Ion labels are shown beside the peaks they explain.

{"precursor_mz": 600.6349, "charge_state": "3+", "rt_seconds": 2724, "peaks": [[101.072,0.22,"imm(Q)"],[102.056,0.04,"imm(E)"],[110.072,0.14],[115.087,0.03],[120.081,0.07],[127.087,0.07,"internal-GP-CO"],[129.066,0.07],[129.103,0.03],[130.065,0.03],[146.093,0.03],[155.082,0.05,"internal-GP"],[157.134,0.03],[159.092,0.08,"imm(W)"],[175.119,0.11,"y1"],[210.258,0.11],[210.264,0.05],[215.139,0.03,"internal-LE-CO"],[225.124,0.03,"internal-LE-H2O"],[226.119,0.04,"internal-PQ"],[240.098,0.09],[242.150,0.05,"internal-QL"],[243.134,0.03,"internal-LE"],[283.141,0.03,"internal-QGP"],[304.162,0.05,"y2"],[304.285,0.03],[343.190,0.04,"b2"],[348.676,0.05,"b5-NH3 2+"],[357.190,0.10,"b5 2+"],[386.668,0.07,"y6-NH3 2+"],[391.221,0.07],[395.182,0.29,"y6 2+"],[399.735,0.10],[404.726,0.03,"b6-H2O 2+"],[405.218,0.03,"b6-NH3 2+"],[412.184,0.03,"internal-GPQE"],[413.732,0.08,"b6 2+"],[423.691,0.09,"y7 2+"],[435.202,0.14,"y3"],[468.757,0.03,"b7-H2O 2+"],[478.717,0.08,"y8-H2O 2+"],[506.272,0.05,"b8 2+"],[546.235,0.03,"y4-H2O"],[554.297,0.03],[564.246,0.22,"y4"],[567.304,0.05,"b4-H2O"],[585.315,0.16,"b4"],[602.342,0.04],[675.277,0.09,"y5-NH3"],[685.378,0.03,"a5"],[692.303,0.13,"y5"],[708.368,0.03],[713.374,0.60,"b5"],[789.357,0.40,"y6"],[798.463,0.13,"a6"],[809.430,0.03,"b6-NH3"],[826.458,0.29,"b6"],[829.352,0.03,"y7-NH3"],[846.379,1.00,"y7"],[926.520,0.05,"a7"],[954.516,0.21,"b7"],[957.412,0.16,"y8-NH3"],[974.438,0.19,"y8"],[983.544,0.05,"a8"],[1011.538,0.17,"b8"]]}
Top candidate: WRLEQLQGPQEMER (confidence 98%)
PTMs: none | Chemical formula: C77H122N24O24S | Intensity explained: 86% | Bond coverage: 11 of 13 | Organism: Homo sapiens | Measured neutral mass: 1798.883 Da | Residues whose order the peaks leave open: W1-R2, L3-E4

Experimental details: organism=Homo sapiens. Conditions of this sample: strain: U2OS; material: cells; method: Q Exactive HF; fraction: F4. Enzyme used for proteolysis: trypsin. Fragmentation was carried out by HCD.